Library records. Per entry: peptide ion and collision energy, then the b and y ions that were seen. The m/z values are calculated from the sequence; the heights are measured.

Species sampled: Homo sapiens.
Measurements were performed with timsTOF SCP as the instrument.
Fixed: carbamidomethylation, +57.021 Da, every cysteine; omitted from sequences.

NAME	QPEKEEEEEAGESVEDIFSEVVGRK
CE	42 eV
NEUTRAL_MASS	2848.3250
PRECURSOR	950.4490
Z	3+
# M/Z | Abundance | ion
360.235 | 597 | y3
558.372 | 302 | y5
732.888 | 442 | y13^2+
736.805 | 999 | b13^2+
774.447 | 476 | y7
861.439 | 718 | y16^2+
921.515 | 778 | y8
1149.626 | 557 | y10
1245.556 | 221 | b22^2+

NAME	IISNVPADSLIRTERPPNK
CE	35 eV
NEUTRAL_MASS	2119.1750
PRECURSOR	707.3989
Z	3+
# M/Z | Abundance | ion
428.250 | 689 | b4
527.319 | 626 | b5
655.881 | 999 | y11^2+
797.439 | 591 | y14^2+
841.453 | 450 | y7
903.995 | 795 | y16^2+
947.511 | 542 | y17^2+
1004.053 | 950 | y18^2+

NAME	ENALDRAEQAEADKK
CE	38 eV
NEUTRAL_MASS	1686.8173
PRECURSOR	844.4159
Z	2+
# M/Z | Abundance | ion
275.208 | 761 | y2
390.235 | 695 | y3
428.214 | 638 | b4
461.272 | 733 | y4
543.241 | 999 | b5
590.314 | 761 | y5
789.410 | 676 | y7
899.422 | 457 | b8
1027.480 | 580 | b9
1227.560 | 580 | b11
1413.624 | 571 | b13

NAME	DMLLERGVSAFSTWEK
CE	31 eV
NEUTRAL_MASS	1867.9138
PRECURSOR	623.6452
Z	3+
# M/Z | Abundance | ion
247.075 | 595 | b2
360.159 | 708 | b3
563.282 | 836 | y4
650.314 | 545 | y5
698.846 | 999 | y12^2+
755.388 | 673 | y13^2+
758.387 | 744 | b6
797.383 | 361 | y6
797.390 | 638 | b14^2+
811.930 | 439 | y14^2+
815.408 | 184 | b7

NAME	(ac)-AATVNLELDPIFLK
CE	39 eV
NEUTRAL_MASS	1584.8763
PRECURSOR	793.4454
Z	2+
# M/Z | Abundance | ion
260.197 | 58 | y2
286.140 | 999 | b3
385.208 | 791 | b4
407.265 | 803 | y3
499.251 | 733 | b5
520.349 | 578 | y4
612.335 | 416 | b6
617.402 | 670 | y5
732.429 | 404 | y6
845.513 | 312 | y7
974.556 | 676 | y8
1087.640 | 502 | y9
1201.683 | 115 | y10
1300.751 | 491 | y11

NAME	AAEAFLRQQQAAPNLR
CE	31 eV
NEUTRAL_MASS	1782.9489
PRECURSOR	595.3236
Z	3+
# M/Z | Abundance | ion
272.124 | 304 | b3
343.161 | 553 | b4
385.219 | 299 | y7^2+
499.299 | 999 | y4
570.336 | 500 | y5
572.299 | 700 | b10^2+
591.329 | 548 | y10^2+
641.373 | 358 | y6
647.871 | 519 | y11^2+
721.405 | 514 | y12^2+
756.923 | 685 | y13^2+
769.432 | 534 | y7
821.445 | 710 | y14^2+
856.963 | 519 | y15^2+
887.473 | 264 | b8
1015.532 | 397 | b9
1025.549 | 411 | y9
1214.628 | 181 | b11